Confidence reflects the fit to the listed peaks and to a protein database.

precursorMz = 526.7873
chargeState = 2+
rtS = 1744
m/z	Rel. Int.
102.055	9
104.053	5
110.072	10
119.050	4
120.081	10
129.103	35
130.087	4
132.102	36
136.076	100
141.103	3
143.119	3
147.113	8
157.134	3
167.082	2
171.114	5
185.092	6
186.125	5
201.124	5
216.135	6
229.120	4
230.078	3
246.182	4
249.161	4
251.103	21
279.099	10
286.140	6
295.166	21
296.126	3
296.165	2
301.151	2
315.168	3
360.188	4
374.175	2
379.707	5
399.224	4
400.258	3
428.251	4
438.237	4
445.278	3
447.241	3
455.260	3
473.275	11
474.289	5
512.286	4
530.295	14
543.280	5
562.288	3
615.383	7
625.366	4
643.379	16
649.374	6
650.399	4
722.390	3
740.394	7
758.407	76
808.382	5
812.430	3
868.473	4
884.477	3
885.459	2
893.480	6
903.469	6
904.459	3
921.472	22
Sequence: SKGSLGIDYI
Posterior probability: 0.99
Modifications: none | Molecular formula: C47H77N11O16 | Calculated monoisotopic mass: 1051.5550 Da | Mass error: +4.8 ppm | Share of listed intensity explained: 69% | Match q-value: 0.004 | Precursor neutral mass: 1051.560 Da | Order not fixed by the main ion series: S1-K2, G3-S4
Peak labels: 132.102 [y1] | 295.166 [y2] | 216.135 [b2] | 360.188 [b4] | 473.275 [b5] | 530.295 [b6] | 643.379 [b7] | 758.407 [b8] | 379.707 [b8^2+] | 921.472 [b9] | 562.288 [y5-H2O] | 455.260 [b5-H2O] | 512.286 [b6-H2O] | 625.366 [b7-H2O] | 740.394 [b8-H2O] | 445.278 [a5] | 615.383 [a7] | 893.480 [a9] | 143.119 [internal LG-CO] | 171.114 [internal LG] | 186.125 [internal KG] | 201.124 [internal SL] | 229.120 [internal ID] | 251.103 [internal DY-CO] | 279.099 [internal DY] | 286.140 [internal GID] | 315.168 [internal GSLG] | 399.224 [internal LGID] | 136.076 [imm. Y]

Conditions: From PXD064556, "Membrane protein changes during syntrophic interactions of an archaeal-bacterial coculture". The study covers Nitratidesulfovibrio vulgaris str. Hildenborough and Methanococcus maripaludis S2. Sample conditions: treatment: monoculture; material: whole cells; medium: CCMA medium, anaerobic, 37 °C; time: stationary phase. The proteins had been digested by trypsin. Data were collected with HCD fragmentation on Orbitrap Exploris 480.